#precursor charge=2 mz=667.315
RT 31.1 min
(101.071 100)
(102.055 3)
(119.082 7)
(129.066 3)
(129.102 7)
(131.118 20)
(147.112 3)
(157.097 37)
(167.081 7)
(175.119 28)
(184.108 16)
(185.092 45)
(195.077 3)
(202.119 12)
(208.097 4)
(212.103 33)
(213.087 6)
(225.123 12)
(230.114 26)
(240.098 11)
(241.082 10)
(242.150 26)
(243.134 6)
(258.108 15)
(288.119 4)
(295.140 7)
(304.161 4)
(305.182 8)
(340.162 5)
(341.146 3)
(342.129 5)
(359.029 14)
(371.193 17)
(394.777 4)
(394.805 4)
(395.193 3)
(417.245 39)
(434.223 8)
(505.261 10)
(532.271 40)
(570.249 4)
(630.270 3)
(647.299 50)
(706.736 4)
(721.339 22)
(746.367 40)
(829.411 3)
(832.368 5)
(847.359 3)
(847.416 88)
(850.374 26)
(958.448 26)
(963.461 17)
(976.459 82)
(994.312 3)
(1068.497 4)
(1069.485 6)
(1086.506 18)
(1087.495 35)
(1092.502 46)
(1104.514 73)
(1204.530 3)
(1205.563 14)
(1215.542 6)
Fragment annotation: y1 = 175.119, y2 = 304.161, y3 = 417.245, y4 = 532.271, y5 = 647.299, y6 = 746.367, y7 = 847.416, y8 = 976.459, y9 = 1104.514, y10 = 1205.563, b1 = 129.066, b2 = 230.114, y5-NH3 = 630.270, y7-H2O = 829.411, y8-H2O = 958.448, y9-H2O = 1086.506, y9-NH3 = 1087.495, b2-H2O = 212.103, b3-H2O = 340.162, b3-NH3 = 341.146, b5-H2O = 570.249, a1 = 101.071, a2 = 202.119, int LE-H2O = 225.123, int QE-H2O = 240.098, int LE = 243.134, int QE = 258.108, imm E = 102.055
Match: [Carbamidomethyl]-ATQETVDDLER
ID confidence: 0.85
Mods: carbamidomethylation on the N-terminus | Monoisotopic mass: 1332.6157 Da | Observed mass: 1332.615 Da

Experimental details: The sample was taken from Schistosoma mansoni. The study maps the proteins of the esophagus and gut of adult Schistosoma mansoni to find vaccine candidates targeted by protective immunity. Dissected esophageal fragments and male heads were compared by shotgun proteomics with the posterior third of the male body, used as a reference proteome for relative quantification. Recorded for this sample: material: esophageal fragment; time: adult, 45 days after mouse infection. Cleaved with trypsin.